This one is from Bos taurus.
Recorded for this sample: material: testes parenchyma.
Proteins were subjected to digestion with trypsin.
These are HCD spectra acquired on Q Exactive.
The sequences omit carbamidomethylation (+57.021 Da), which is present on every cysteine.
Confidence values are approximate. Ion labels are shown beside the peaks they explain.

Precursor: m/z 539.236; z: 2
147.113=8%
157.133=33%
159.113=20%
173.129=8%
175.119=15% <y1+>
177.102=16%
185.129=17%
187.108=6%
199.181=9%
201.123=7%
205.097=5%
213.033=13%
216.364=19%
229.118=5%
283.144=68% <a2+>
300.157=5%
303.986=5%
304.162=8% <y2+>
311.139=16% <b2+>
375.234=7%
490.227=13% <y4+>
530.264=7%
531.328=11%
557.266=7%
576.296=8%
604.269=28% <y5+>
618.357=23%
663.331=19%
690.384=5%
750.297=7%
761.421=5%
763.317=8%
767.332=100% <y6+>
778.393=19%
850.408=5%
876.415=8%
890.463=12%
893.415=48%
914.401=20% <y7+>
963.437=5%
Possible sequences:
1. YFYNGEER, probability 99%
Formula: C49H64N12O16
Intensity explained: 42%
Neutral mass: 1076.457 Da
Order not fixed by the main ion series: G5-E6